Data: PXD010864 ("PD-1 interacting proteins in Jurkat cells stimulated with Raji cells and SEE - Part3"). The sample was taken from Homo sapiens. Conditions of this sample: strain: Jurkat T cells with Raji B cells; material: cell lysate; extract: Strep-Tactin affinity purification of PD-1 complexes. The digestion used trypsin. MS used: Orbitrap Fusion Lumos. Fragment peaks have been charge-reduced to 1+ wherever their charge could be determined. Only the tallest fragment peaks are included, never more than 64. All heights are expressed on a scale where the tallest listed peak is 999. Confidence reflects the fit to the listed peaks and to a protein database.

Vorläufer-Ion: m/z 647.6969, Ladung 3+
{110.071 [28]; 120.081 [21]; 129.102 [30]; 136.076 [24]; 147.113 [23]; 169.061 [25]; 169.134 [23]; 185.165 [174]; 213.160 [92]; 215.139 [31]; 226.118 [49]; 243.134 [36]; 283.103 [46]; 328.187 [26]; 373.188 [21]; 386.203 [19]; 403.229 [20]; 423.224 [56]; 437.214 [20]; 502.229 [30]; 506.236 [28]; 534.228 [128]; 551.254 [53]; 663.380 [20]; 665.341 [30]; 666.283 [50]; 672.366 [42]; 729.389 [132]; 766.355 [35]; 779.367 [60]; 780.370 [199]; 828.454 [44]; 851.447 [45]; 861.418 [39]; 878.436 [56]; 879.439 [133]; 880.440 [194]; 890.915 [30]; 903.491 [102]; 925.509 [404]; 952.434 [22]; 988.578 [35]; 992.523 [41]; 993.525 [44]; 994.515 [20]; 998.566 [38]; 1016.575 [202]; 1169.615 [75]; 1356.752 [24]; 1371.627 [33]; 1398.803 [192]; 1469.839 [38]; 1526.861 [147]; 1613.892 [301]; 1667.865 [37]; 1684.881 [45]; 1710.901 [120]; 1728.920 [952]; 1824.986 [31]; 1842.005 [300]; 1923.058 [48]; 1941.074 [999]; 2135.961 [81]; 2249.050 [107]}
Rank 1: not identified
Measured neutral mass: 1940.069 Da